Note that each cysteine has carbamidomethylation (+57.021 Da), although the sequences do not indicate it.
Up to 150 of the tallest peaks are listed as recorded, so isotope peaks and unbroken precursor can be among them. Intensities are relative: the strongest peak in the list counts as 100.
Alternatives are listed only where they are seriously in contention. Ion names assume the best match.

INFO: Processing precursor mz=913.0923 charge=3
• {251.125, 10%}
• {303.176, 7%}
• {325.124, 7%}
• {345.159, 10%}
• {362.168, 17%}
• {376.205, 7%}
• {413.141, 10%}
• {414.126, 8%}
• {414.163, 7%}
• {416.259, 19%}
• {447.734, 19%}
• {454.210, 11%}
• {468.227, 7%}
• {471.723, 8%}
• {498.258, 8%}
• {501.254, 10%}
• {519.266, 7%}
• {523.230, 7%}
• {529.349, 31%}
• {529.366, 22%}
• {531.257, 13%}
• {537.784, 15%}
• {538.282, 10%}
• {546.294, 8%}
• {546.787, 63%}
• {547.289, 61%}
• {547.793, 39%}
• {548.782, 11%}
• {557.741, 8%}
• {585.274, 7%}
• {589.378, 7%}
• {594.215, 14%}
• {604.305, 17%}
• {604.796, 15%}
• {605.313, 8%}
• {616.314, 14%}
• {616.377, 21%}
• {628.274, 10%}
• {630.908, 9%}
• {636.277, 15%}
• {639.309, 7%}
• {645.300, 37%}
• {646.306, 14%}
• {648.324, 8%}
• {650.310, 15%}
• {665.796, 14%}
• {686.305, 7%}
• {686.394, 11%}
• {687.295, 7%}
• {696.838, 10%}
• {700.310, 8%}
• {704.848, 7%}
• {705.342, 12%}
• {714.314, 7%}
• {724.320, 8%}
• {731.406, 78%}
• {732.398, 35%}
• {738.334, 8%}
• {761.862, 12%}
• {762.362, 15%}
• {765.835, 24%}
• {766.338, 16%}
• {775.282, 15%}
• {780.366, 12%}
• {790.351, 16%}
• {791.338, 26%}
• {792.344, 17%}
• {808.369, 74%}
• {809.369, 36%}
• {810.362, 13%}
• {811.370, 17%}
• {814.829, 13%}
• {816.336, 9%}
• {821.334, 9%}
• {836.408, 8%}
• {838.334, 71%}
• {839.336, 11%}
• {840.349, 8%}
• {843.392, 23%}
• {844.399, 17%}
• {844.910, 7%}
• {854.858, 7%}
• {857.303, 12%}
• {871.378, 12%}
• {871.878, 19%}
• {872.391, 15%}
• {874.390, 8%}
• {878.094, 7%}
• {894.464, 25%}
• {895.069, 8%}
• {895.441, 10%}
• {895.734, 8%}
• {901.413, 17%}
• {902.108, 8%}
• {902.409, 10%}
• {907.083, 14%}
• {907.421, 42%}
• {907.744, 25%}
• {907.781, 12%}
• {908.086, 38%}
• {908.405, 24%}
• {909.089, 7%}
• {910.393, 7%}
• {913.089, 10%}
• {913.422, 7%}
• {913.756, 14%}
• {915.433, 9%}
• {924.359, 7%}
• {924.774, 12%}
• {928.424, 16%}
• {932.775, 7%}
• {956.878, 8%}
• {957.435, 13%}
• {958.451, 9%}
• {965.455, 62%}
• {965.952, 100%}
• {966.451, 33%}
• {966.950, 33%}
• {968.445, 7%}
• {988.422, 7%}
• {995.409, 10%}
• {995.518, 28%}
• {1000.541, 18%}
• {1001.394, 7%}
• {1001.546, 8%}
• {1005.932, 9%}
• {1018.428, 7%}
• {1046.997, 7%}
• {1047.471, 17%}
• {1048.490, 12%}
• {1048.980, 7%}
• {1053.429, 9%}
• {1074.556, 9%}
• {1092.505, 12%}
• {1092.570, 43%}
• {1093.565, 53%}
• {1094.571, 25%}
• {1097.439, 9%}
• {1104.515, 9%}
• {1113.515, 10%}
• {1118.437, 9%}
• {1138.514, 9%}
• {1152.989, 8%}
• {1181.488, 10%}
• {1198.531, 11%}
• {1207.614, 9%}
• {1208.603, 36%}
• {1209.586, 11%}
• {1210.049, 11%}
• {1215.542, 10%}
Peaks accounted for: 303.18 -> y2 | 416.26 -> y3 | 529.35 -> y4 | 616.38 -> y5 | 731.41 -> y6 | 894.46 -> y7 | 447.73 -> y7²⁺ | 995.52 -> y8 | 498.26 -> y8²⁺ | 1092.57 -> y9 | 546.79 -> y9²⁺ | 1207.61 -> y10 | 604.31 -> y10²⁺ | 704.85 -> y12²⁺ | 761.86 -> y13²⁺ | 843.39 -> y14²⁺ | 965.46 -> y16²⁺ | 1047.00 -> y17²⁺ | 531.26 -> b5 | 645.30 -> b6 | 808.37 -> b7 | 1215.54 -> b10 | 1074.56 -> y9-H2O | 537.78 -> y9-H2O²⁺ | 639.31 -> y11-NH3²⁺ | 908.41 -> y15-NH3²⁺ | 628.27 -> b6-NH3 | 790.35 -> b7-H2O | 791.34 -> b7-NH3 | 1198.53 -> b10-NH3 | 780.37 -> a7 | 907.08 -> parent-H2O³⁺ | 907.42 -> parent-NH3³⁺ | 913.09 -> parent³⁺ | 362.17 -> internal-PTY | 414.16 -> internal-NSDP | 636.28 -> internal-PFYNN | 538.28 -> y9-H2O²⁺+i | 547.29 -> y9²⁺+i | 547.79 -> y9²⁺+2i | 646.31 -> b6+i | 762.36 -> y13²⁺+i | 792.34 -> b7-NH3+i | 809.37 -> b7+i | 913.42 -> parent³⁺+i | 913.76 -> parent³⁺+2i | 965.95 -> y16²⁺+i | 966.45 -> y16²⁺+2i | 966.95 -> y16²⁺+3i | 1093.57 -> y9+i | 1094.57 -> y9+2i
Proposed sequence: IGTCVNYPFYNNSDPTYN[Deamidated]SILQR (high, 99%)
PTMs: deamidation on N18 | Elemental formula: C121H177N31O40S | Theoretical neutral mass: 2736.2490 Da | Backbone bonds with an ion: 15 of 22 | Protein match: Endo-1,4-beta-xylanase Z (xynZ, P10478) | Taxon: Acetivibrio thermocellus | Observed mass: 2736.255 Da | Order taken from the database: I1-V5, P8-F9, N12-S13, Q22-R23

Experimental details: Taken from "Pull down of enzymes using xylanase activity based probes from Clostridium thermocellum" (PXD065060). This sample is of Acetivibrio thermocellus DSM 2360 origin. Conditions of this sample: strain: DSM 2360; material: secretome; medium: MTC medium with cellobiose. The enzyme used for digestion was trypsin. Recorded on timsTOF HT.